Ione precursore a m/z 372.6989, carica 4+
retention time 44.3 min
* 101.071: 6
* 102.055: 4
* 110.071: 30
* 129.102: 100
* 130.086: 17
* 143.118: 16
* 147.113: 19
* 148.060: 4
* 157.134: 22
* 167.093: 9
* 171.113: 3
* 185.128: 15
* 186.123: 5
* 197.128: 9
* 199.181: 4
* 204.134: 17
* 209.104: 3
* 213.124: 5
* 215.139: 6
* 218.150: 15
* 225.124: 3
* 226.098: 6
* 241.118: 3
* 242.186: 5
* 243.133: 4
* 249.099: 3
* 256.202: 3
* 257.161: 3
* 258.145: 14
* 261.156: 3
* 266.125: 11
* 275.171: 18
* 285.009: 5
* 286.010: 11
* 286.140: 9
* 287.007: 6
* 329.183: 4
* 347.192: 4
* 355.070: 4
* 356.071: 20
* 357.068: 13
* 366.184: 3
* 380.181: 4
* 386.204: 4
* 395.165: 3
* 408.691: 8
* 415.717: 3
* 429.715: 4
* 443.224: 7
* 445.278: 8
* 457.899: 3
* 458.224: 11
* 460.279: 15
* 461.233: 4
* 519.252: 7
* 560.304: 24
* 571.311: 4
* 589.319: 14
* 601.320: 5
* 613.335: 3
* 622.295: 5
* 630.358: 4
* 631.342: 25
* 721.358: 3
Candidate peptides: {"[Carbamidomethyl]-VAHEINHGIGQAGK": "speculative, 30%", "VAH[Carbamidomethyl]EINHGIGQAGK": "speculative, 25%", "VAHEINH[Carbamidomethyl]GIGQAGK": "speculative, 10%", "VAHE[Carbamidomethyl]INHGIGQAGK": "speculative, 5%", "another sequence or form": "speculative, 30%"}
The peaks do not settle the modification site.
Precursor neutral mass: 1486.766 Da
Peaks accounted for (top candidate):
  101.07 imm. Q
  102.06 imm. E
  110.07 imm. H
  129.10 a1
  130.09 y1-17
  143.12 internal GI-28
  147.11 y1
  171.11 internal GI
  186.12 y2-18
  204.13 y2
  209.10 internal AH
  215.14 internal EI-28
  225.12 internal EI-18
  243.13 internal EI
  257.16 y3-18
  258.15 y3-17
  275.17 y3
  386.20 y4-17
  429.72 b7^2
  443.22 y5-17
  458.22 b8^2
  613.34 y7-17
  630.36 y7
  721.36 b6

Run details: Sampled organism(s): Homo sapiens. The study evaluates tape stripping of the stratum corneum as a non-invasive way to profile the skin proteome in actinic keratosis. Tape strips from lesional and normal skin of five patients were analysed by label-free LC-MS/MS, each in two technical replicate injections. Sample conditions: material: skin stratum corneum (tape strip); clinical group: actinic keratosis lesion. The proteins underwent trypsin digestion. Run on Q Exactive, fragmented with HCD.